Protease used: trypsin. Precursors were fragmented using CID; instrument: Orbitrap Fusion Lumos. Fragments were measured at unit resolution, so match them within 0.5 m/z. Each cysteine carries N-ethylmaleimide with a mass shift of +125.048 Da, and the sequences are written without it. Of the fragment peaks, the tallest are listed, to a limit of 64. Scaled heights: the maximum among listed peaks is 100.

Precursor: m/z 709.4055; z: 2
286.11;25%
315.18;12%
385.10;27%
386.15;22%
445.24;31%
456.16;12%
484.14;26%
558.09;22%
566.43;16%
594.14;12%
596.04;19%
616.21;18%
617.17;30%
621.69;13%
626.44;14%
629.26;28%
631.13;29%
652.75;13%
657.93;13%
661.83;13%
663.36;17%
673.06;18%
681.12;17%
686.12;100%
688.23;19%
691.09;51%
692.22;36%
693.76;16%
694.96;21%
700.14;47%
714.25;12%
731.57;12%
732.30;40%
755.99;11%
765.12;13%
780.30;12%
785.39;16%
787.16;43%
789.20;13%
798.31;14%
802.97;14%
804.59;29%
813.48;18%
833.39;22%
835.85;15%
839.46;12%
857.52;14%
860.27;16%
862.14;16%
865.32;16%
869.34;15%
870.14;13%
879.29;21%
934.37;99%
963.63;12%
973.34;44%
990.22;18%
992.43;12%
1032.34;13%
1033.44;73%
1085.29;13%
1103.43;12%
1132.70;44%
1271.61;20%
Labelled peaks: {"286.11": "b3", "385.10": "b4", "445.24": "y4", "456.16": "a5", "484.14": "b5", "558.09": "y5", "629.26": "y6", "631.13": "b6", "686.12": "y7", "700.14": "parent-H2O++", "714.25": "b7-H2O", "732.30": "b7", "787.16": "y8", "789.20": "b8", "860.27": "b9", "934.37": "y9", "973.34": "b10", "1033.44": "y10", "1132.70": "y11", "1271.61": "b13"}
Ranked matches:
#1 DGIVVFTGAINALK - 99%
Elemental formula: C65H108N16O19
Precursor mass error: -0.9 ppm
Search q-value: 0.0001
Measured neutral mass: 1416.796 Da
Residues the ladder does not order: D1-I3, N11-L13